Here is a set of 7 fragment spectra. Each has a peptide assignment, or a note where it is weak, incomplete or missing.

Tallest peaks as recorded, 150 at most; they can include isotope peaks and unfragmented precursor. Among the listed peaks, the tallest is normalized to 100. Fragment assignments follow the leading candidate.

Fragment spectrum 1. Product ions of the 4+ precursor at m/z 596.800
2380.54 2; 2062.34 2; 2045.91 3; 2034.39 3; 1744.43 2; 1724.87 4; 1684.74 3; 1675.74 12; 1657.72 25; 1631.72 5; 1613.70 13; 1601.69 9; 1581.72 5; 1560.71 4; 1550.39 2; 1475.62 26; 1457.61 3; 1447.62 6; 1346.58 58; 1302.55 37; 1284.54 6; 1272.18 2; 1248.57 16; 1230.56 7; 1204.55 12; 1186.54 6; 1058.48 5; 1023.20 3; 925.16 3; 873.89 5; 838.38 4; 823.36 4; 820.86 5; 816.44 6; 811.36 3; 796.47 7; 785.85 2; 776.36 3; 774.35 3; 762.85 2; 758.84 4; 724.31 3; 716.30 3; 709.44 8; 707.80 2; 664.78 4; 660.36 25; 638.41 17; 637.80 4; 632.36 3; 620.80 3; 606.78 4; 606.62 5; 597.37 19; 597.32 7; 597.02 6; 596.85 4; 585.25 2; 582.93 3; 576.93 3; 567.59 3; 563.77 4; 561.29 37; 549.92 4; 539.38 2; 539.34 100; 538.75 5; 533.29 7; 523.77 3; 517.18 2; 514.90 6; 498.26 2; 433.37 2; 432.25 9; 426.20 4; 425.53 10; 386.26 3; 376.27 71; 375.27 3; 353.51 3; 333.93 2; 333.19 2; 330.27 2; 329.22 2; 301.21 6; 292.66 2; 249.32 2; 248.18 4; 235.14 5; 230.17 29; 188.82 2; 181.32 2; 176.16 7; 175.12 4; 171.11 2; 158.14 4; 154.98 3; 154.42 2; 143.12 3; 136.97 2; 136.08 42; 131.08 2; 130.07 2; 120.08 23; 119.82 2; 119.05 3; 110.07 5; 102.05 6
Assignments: y1 at 376.27, y2 at 539.34, y3 at 638.41, y4 at 709.44, y5 at 796.47, b1 at 301.21, b2 at 432.25, b3 at 561.29, b4 at 660.36, b6 at 816.44, b10 at 1346.58, b11 at 1475.62, b13 at 1675.74, y11-NH3++ at 776.36, b11-H2O at 1457.61, b13-H2O at 1657.72, a3 at 533.29, a4 at 632.36, a11 at 1447.62, internal-AV-CO at 143.12, internal-AV at 171.11, imm E at 102.05, imm F at 120.08, imm Y at 136.08, whole tag at 230.17
Hits:
  [TMT6plex]-AMEVVGFTEDEISAVYK[TMT6plex], carrying a calcium ion in place of two protons (+37.947 Da) at an undetermined site 0.90
Species: Nematostella vectensis

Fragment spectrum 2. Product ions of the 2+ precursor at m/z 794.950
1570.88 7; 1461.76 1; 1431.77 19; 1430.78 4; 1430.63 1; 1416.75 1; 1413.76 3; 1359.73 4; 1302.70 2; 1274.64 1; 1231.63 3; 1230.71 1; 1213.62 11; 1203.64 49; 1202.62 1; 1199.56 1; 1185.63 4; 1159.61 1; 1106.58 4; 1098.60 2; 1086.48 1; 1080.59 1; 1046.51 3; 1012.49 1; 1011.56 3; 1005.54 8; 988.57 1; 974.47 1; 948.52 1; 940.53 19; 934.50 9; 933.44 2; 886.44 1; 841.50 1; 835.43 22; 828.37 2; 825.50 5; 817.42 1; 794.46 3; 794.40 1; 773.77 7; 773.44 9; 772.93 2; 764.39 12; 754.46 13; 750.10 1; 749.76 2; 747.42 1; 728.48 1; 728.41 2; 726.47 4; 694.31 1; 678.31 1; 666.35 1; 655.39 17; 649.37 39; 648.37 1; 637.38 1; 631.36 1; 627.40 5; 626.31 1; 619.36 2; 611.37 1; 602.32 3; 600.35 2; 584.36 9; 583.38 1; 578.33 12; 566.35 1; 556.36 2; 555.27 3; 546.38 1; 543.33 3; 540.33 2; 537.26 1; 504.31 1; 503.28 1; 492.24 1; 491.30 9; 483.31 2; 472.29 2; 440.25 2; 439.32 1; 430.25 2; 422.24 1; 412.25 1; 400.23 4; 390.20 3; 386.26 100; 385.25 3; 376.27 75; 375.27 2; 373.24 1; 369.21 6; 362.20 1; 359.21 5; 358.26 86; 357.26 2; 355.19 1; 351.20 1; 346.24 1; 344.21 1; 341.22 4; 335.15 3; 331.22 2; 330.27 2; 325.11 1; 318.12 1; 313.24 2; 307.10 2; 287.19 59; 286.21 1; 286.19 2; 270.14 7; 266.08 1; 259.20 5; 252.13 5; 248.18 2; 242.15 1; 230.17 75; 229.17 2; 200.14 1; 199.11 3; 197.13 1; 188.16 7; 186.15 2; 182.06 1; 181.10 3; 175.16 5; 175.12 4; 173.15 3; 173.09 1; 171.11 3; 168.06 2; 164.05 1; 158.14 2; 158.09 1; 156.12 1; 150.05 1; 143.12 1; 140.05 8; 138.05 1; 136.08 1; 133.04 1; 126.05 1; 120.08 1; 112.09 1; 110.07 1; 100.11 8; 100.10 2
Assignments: y1 at 376.27, y2 at 491.30, y3 at 578.33, y4 at 649.37, y5 at 764.39, y6 at 835.43, y7 at 934.50, y8 at 1005.54, y9 at 1106.58, y10 at 1203.64, y10++ at 602.32, y11 at 1302.70, b1 at 287.19, b2 at 386.26, b3 at 483.31, b4 at 584.36, b5 at 655.39, b6 at 754.46, b7 at 825.50, b8 at 940.53, b9 at 1011.56, b10 at 1098.60, b11 at 1213.62, y4-H2O at 631.36, y6-H2O at 817.42, y10-H2O at 1185.63, b4-H2O at 566.35, b5-H2O at 637.38, a1 at 259.20, a2 at 358.26, a4 at 556.36, a5 at 627.40, a6 at 726.47, internal-AV-CO at 143.12, internal-AV at 171.11, internal-TA at 173.09, internal-PT-H2O at 181.10, internal-VP at 197.13, internal-PT at 199.11, internal-AVA at 242.15, internal-PTA-H2O at 252.13, internal-PTA at 270.14, internal-VPTA at 369.21, internal-PTAVA at 440.25, internal-PTAVAD at 555.27, whole tag at 230.17
Hits:
  [TMT6plex]-GVPTAVADASDK[TMT6plex] 0.99
Molecular formula: C63[13C]8H119N15[15N]2O23 | Share of listed intensity explained: 76% | Backbone bonds with an ion: 11 of 11 | Species: Nematostella vectensis

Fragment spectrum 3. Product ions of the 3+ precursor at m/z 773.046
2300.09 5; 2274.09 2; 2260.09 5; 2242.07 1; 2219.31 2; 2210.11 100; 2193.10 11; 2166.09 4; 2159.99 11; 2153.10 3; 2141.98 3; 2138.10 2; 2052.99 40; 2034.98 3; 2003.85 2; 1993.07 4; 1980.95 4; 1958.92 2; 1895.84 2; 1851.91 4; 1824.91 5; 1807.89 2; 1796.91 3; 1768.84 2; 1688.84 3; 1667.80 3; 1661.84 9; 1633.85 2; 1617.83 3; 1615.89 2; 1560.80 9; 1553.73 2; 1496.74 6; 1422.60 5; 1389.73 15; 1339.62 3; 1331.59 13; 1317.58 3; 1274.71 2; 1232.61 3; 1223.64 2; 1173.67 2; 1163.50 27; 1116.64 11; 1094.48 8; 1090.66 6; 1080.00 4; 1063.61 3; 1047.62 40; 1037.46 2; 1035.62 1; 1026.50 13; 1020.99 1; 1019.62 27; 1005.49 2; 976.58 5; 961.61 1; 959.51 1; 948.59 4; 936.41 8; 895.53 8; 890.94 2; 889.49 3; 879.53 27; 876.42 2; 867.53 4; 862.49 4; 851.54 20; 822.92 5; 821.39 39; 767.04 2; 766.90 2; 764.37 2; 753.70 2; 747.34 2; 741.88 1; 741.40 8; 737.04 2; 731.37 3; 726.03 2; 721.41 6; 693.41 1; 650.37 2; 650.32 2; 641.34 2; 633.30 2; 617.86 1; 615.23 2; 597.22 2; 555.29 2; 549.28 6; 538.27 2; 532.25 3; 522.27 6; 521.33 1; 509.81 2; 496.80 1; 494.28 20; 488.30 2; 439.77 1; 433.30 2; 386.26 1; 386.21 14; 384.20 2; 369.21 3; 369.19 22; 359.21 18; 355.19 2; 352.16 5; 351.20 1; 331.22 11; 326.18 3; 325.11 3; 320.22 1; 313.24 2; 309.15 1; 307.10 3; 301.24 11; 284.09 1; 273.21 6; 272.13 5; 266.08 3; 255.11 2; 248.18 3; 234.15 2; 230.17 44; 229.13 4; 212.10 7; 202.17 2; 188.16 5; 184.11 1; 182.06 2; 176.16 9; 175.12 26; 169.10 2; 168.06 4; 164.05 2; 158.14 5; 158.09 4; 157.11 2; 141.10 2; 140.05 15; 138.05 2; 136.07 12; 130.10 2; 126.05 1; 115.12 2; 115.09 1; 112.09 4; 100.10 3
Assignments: y1 at 175.12, y3 at 386.21, y4 at 549.28, y5 at 650.32, y6 at 764.37, y7 at 821.39, y8 at 936.41, y9 at 1037.46, y10 at 1094.48, y15 at 1958.92, b1 at 359.21, b2 at 522.27, b3 at 879.53, b4++ at 496.80, b5 at 1063.61, b6 at 1223.64, b9 at 1496.74, b11 at 1667.80, b12 at 1768.84, y1-H2O at 157.11, y1-NH3 at 158.09, y2-NH3 at 272.13, y3-NH3 at 369.19, y4-NH3 at 532.25, y5-NH3 at 633.30, y6-NH3 at 747.34, b3-NH3 at 862.49, b12-NH3++ at 876.42, a1 at 331.22, a2 at 494.28, a3 at 851.54, a5 at 1035.62, prec-H2O+++ at 767.04, imm R-NH3 at 112.09, imm Y at 136.07, whole tag at 230.17
Hits:
  [TMT6plex]-EYK[TMT6plex]P[Oxidation]AC[Carbamidomethyl]GTDGNTYPNR 0.60
  anything else 0.40

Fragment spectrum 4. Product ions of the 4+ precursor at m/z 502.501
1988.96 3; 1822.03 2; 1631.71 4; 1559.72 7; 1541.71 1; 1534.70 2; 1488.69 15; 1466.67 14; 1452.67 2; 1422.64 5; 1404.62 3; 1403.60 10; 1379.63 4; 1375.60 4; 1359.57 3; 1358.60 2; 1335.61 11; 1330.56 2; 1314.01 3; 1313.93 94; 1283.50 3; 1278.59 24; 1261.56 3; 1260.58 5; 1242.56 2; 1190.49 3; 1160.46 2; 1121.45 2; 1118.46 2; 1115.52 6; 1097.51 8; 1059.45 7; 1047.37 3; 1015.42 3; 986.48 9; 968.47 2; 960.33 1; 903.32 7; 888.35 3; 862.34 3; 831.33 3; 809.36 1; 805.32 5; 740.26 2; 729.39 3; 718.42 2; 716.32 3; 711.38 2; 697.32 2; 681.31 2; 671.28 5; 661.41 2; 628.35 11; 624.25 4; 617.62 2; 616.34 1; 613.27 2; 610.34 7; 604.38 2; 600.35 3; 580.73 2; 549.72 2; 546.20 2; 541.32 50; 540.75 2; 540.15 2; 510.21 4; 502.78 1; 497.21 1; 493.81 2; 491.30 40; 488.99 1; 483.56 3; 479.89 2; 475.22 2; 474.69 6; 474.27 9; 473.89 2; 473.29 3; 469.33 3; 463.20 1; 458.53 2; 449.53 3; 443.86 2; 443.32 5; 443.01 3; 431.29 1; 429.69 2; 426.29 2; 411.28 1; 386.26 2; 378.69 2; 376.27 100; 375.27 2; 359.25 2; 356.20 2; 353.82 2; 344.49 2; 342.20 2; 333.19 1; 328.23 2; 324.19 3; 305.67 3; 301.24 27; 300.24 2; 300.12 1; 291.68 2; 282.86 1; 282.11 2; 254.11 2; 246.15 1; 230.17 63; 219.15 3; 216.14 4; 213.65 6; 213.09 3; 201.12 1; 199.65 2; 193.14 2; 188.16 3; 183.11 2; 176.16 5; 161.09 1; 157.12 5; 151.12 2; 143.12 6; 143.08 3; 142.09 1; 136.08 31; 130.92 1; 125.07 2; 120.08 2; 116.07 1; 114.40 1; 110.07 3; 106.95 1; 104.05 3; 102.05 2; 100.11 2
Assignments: y1 at 376.27, y2 at 491.30, y2++ at 246.15, y3 at 604.38, y4 at 661.41, y5 at 718.42, y8 at 1115.52, y9 at 1278.59, y10 at 1379.63, y11 at 1466.67, b2 at 426.29, b3 at 541.32, b4 at 628.35, b5 at 729.39, b7 at 1059.45, b8 at 1190.49, b11 at 1403.60, b13 at 1631.71, y1-NH3 at 359.25, y2-H2O at 473.29, y2-NH3 at 474.27, y8-H2O at 1097.51, y9-H2O at 1260.58, y9-NH3 at 1261.56, y10-H2O++ at 681.31, b4-H2O at 610.34, b5-H2O at 711.38, a1 at 301.24, a4 at 600.35, a11 at 1375.60, internal-PD at 213.09, internal-PDS-H2O at 282.11, internal-PDS at 300.12, imm M at 104.05, imm Y at 136.08, whole tag at 230.17
Hits:
  [TMT6plex]-VPDSTYEMVGGLDK[TMT6plex] + a calcium ion in place of two protons (+37.947 Da) (site open) 0.90
Species: Nematostella vectensis

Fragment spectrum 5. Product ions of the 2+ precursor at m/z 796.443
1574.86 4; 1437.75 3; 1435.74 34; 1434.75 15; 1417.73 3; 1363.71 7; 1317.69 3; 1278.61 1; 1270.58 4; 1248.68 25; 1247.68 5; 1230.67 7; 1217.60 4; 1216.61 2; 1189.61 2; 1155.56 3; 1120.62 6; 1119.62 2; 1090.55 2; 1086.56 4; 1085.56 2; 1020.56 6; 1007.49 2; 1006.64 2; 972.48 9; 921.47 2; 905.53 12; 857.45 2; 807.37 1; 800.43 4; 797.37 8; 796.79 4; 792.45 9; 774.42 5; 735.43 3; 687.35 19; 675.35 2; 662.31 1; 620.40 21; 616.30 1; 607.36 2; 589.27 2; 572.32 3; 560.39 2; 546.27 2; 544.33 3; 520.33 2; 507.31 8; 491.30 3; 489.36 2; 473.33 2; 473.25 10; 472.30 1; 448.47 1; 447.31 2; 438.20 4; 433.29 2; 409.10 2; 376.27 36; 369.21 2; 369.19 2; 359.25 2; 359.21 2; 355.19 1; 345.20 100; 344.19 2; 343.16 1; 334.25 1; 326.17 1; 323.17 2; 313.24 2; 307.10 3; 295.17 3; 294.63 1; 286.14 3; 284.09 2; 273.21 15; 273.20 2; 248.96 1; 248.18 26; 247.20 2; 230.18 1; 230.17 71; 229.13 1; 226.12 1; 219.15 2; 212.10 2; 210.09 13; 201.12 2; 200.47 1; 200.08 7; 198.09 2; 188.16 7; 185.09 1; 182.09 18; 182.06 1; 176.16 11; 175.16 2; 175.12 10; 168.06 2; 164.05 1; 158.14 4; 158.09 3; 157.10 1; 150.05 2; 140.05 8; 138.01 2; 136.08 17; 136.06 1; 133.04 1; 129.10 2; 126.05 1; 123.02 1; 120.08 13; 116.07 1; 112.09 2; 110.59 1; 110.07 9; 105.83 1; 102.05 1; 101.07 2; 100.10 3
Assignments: y1 at 376.27, y2 at 507.31, y3 at 620.40, y4 at 735.43, y5 at 792.45, y6 at 905.53, y7 at 1020.56, y8 at 1119.62, y9 at 1247.68, b1 at 345.20, b2 at 473.25, b3 at 572.32, b4 at 687.35, b5 at 800.43, b6 at 857.45, b7 at 972.48, b8 at 1085.56, b9 at 1216.61, y1-NH3 at 359.25, a3 at 544.33, internal-DLG at 286.14, internal-QVD at 343.16, imm Q at 101.07, whole tag at 230.17
Hits:
  [TMT6plex]-N[Deamidated]QVDLGDLMK[TMT6plex] 0.99
Molecular formula: C63[13C]8H120N14[15N]2O22S | Share of listed intensity explained: 44% | Backbone bonds with an ion: 9 of 9 | Species: Nematostella vectensis

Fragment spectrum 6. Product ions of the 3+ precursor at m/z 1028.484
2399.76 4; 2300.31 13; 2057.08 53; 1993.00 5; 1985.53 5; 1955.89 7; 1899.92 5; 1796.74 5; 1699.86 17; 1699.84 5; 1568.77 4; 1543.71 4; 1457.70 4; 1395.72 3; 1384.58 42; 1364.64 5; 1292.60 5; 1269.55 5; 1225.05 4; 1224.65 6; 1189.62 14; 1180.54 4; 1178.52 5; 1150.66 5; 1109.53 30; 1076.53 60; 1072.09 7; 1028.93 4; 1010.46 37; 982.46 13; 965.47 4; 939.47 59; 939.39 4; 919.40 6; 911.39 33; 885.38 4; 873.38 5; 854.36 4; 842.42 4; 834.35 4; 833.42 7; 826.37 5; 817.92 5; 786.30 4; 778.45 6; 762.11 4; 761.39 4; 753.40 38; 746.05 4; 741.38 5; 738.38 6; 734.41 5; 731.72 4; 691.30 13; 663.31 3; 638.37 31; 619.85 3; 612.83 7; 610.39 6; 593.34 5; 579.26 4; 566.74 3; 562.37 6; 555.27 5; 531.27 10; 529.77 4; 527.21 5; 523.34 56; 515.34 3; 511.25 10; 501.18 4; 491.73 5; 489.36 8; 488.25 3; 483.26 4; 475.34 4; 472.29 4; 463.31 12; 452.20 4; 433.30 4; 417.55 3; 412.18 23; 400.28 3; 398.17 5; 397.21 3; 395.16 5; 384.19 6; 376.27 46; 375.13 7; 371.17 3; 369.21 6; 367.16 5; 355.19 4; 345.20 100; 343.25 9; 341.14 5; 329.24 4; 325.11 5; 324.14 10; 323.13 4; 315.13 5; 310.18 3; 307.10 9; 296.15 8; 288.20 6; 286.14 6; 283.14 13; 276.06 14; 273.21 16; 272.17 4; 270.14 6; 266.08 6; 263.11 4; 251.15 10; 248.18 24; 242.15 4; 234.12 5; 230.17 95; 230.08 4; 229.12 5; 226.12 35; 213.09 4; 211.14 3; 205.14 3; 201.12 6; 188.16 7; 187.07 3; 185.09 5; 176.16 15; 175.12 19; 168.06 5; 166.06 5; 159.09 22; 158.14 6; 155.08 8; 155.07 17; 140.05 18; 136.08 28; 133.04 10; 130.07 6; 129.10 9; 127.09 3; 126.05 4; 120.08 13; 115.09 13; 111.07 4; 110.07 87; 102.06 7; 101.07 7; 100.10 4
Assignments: y1 at 376.27, y2 at 523.34, y3 at 638.37, y4 at 753.40, y5 at 939.47, y6 at 1076.53, y7 at 1189.62, y12 at 1699.86, b1 at 345.20, b2 at 531.27, b3 at 691.30, b4 at 854.36, b5 at 911.39, b6 at 1010.46, b7 at 1109.53, b8 at 1269.55, b9 at 1384.58, y6-H2O++ at 529.77, a3 at 663.31, a4 at 826.37, a6 at 982.46, internal-DP-CO at 185.09, internal-GE at 187.07, internal-EV-CO at 201.12, internal-DP at 213.09, internal-PQ at 226.12, internal-EV at 229.12, internal-IH at 251.15, internal-C[Carbamidomethyl]D at 276.06, internal-PQG at 283.14, internal-GEV at 286.14, internal-HW-CO at 296.15, internal-QGE at 315.13, internal-HW at 324.14, internal-DPQ at 341.14, internal-VC[Carbamidomethyl]D at 375.13, internal-DPQG at 398.17, internal-PQGE at 412.18, internal-C[Carbamidomethyl]DPQ at 501.18, internal-PQGEV at 511.25, imm Q at 101.07, imm E at 102.06, imm H at 110.07, imm F at 120.08, imm C(cam) at 133.04, imm Y at 136.08, imm W at 159.09, whole tag at 230.17, imm H 13C at 111.07
Hits:
  [TMT6plex]-N[Deamidated]WC[Carbamidomethyl]YGVVC[Carbamidomethyl]DPQGEVIHWDDFK[TMT6plex] 0.99
Molecular formula: C134[13C]8H201N31[15N]2O40S2 | Share of listed intensity explained: 63% | Backbone bonds with an ion: 16 of 20 | Species: Nematostella vectensis

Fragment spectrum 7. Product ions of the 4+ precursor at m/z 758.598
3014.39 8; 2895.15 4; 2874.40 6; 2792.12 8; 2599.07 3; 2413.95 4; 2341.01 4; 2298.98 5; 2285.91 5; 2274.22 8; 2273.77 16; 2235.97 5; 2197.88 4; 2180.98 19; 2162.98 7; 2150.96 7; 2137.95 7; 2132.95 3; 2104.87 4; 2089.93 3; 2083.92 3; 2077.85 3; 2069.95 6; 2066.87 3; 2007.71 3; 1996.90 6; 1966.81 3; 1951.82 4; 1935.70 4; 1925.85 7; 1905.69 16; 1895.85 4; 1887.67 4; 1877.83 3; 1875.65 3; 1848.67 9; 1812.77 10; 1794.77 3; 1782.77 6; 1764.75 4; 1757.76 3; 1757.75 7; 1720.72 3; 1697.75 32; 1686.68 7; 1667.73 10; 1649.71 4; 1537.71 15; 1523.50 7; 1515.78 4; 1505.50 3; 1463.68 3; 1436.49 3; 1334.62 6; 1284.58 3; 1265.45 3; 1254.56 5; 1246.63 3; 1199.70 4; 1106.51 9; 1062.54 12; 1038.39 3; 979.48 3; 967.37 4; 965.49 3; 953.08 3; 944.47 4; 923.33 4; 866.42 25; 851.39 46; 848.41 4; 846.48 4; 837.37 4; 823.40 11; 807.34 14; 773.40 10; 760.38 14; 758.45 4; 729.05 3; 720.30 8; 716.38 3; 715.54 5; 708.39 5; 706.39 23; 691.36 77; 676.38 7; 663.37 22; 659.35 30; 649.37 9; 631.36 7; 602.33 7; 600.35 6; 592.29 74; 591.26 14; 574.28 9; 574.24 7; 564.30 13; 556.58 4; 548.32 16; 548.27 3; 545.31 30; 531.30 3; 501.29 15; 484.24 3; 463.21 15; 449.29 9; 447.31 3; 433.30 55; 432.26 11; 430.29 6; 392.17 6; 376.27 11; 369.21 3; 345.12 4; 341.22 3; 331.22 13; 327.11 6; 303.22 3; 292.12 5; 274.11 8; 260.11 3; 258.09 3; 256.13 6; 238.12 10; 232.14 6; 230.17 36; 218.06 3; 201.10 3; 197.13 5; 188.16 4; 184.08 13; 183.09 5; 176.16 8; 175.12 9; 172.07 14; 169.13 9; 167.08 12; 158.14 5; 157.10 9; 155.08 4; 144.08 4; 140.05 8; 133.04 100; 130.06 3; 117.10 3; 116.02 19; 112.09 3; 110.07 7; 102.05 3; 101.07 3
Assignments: no assignments
Hits: not identified

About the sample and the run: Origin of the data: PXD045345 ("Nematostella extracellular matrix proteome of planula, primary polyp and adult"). The biological source of the sample is Nematostella vectensis. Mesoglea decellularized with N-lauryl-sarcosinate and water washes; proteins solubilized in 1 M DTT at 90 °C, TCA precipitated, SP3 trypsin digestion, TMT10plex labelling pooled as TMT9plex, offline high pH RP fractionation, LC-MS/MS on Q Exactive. Protease used: trypsin. Spectrometer: Q Exactive.